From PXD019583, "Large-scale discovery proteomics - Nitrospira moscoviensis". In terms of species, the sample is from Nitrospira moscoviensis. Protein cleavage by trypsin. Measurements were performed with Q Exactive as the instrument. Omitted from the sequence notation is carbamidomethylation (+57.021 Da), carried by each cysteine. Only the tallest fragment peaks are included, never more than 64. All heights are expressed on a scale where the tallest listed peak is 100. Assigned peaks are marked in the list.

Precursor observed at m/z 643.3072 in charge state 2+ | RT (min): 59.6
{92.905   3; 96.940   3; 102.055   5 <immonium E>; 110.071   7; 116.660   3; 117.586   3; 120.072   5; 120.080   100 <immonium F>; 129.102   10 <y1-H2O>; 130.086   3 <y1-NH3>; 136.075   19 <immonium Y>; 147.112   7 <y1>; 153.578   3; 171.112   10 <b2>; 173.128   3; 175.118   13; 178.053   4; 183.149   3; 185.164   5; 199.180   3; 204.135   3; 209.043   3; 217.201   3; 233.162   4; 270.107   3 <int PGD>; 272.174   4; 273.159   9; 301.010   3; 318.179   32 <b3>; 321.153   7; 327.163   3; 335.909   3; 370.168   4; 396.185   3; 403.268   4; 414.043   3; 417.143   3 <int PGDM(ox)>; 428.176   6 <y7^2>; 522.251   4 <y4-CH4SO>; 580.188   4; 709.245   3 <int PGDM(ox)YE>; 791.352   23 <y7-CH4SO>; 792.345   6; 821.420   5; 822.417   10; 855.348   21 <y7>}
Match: LGFLPGDM(ox)YEK
Estimated confidence: 90%
Chemical formula: C59H88N12O18S | Calculated monoisotopic mass: 1284.6060 Da | Precursor error: -4.8 ppm | Matched intensity: 64% | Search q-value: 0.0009 | Species: Nitrospira moscoviensis | Precursor neutral mass: 1284.600 Da | Residues whose order the peaks leave open: L1-G2, P5-E10